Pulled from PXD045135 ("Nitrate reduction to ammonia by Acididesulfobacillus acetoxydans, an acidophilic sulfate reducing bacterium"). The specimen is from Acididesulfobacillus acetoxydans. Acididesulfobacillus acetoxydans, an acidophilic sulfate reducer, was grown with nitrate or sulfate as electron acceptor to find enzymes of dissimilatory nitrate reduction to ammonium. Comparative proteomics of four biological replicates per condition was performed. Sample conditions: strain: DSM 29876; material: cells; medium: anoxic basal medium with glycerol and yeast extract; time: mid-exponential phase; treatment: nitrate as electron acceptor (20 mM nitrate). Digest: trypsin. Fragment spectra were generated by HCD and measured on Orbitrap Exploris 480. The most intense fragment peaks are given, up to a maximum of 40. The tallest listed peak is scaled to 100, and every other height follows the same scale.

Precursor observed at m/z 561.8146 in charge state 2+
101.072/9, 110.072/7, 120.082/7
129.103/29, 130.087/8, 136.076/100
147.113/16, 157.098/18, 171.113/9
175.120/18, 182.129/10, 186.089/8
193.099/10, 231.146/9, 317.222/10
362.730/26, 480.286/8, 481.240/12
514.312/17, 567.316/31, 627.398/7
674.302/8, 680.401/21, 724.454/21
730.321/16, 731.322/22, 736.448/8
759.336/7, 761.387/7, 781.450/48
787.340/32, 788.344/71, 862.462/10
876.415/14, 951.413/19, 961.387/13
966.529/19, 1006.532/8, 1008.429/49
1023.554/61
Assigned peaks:
m/z 147.113: y1
m/z 317.222: y3
m/z 480.286: y4
m/z 567.316: y5
m/z 680.401: y6
m/z 781.450: y7
m/z 966.529: y9
m/z 1023.554: y10
m/z 157.098: b2
m/z 130.087: y1-NH3
m/z 1006.532: y10-NH3
m/z 129.103: a2
m/z 171.113: GL internal
m/z 186.089: GQ internal
m/z 101.072: immonium Q
m/z 136.076: immonium Y
Assignment: VGGQTISYGLK
Estimated probability: 0.99
Alternative assignments: none in contention
Elemental formula: C50H83N13O16
Theoretical neutral mass: 1121.6081 Da
Precursor mass error: +5.9 ppm
Share of listed intensity explained: 49%
Backbone bonds with an ion: 8 of 10
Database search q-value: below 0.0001
Protein's organism: Acididesulfobacillus acetoxydans
Measured neutral mass: 1121.615 Da